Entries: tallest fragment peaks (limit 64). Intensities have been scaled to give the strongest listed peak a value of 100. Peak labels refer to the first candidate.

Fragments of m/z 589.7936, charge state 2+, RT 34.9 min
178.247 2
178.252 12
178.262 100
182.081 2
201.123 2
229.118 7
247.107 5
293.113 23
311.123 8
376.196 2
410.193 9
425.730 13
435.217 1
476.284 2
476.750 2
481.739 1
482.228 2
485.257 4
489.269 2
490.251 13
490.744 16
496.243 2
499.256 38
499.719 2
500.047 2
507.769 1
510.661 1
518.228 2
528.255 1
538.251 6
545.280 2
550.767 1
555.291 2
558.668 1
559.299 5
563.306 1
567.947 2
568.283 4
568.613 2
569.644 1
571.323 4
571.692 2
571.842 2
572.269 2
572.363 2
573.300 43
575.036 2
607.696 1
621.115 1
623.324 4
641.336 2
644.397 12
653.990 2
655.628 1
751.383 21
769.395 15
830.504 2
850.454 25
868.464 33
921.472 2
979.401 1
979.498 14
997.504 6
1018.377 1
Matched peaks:
- 182.08: y1 +Y
- 311.12: y2 +E
- 410.19: y3 +V
- 538.25: y4 +Q
- 921.47: y7 +RNL
- 528.26: b4
- 641.34: b5 +L
- 769.40: b6 +Q
- 868.46: b7 +V
- 997.50: b8 +E
- 499.26: b8²⁺
- 293.11: y2-H2O
- 623.32: b5-H2O
- 751.38: b6-H2O
- 376.20: b6-H2O²⁺
- 850.45: b7-H2O
- 425.73: b7-H2O²⁺
- 979.50: b8-H2O
- 490.25: b8-H2O²⁺
- 490.74: b8-NH3²⁺
- 201.12: VE-CO internal
- 229.12: VE internal
Rank 1: EQRNLQVEY
Assignment confidence: confident, 99%
Formula: C50H79N15O18; Precursor error: -0.1 ppm; Protein match: Utrophin (UTRN, P46939); Organism: Homo sapiens; Order not shown by the fragments: E1-Q2, R3-N4

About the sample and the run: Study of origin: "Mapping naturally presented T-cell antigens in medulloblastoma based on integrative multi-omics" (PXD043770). Source species: Homo sapiens. Enzyme field: none; sample not digested. Acquired on Orbitrap Fusion Lumos with CID.